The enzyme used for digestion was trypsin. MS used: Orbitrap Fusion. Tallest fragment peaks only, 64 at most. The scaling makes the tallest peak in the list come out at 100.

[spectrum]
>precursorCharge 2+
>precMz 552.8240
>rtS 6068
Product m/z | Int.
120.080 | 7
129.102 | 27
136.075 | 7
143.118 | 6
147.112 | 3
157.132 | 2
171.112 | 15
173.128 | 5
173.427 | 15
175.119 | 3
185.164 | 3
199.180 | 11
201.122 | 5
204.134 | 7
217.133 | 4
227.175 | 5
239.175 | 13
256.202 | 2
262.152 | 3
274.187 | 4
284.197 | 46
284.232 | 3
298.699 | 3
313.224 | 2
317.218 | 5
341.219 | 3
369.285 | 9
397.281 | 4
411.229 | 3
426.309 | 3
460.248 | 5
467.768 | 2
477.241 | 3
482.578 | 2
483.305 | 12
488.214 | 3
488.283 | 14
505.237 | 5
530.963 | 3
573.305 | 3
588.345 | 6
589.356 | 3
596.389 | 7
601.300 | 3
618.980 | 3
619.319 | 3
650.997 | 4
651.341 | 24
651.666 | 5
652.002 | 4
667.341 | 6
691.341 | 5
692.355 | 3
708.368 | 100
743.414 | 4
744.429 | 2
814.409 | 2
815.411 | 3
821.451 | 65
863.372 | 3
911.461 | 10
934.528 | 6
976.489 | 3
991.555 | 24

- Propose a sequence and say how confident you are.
  IGILGYGNLGK (0.99)

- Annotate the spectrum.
  129.102 (y_1-H2O) | 136.075 (immonium Y) | 143.118 (a_2) | 147.112 (y_1) | 171.112 (b_2) | 199.180 (int. IL-CO) | 204.134 (y_2) | 227.175 (int. IL) | 256.202 (a_3) | 284.197 (b_3) | 317.218 (y_3) | 341.219 (int. GILG) | 369.285 (a_4) | 397.281 (b_4) | 411.229 (y_8 2+) | 467.768 (y_9 2+) | 488.283 (y_5) | 651.341 (y_6) | 691.341 (y_7-NH3) | 708.368 (y_7) | 821.451 (y_8) | 934.528 (y_9) | 991.555 (y_10)

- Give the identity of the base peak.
  At m/z 708.368: y_7, corresponding to the last 7 residues (GYGNLGK), charge 1+.

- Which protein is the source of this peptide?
  Meso-diaminopimelate D-dehydrogenase (CLOSTASPAR_04002, C0D410, [Clostridium] asparagiforme), residues 5 to 15.